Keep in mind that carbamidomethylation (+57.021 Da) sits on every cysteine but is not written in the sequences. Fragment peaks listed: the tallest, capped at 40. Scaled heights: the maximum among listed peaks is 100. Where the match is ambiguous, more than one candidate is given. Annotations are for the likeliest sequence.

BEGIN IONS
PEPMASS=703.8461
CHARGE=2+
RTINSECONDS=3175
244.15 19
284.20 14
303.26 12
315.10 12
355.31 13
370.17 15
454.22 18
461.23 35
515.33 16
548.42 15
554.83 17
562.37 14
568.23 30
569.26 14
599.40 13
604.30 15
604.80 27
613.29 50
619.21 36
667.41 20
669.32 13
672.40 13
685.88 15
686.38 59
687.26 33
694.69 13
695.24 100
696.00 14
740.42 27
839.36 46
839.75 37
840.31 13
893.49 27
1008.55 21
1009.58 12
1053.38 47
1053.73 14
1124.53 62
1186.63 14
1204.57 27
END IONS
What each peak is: 454.22 [y4]; 568.23 [y6 +GG]; 667.41 [y7 +V]; 355.31 [b3 +KPE]; 669.32 [b7]; 740.42 [b8 +A]; 839.36 [b9 +V]; 613.29 [b14(2+)]; 695.24 [precursor-H2O(2+)]; 569.26 [y6 13C]
Top hit: KPEGGLSAVGGNSAY
Reliability: 80%
Lower-ranked matches: nothing close

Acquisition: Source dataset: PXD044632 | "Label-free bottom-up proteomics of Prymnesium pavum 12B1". The sample is from Prymnesium parvum. The sample: strain: 12B1; material: lyophilized cell pellet; extract: tryptic peptides (urea/SDS lysate). The enzyme used for digestion was trypsin. The instrument in this experiment was Orbitrap Fusion; ions were fragmented by CID. Fragment tolerance: 0.5 m/z.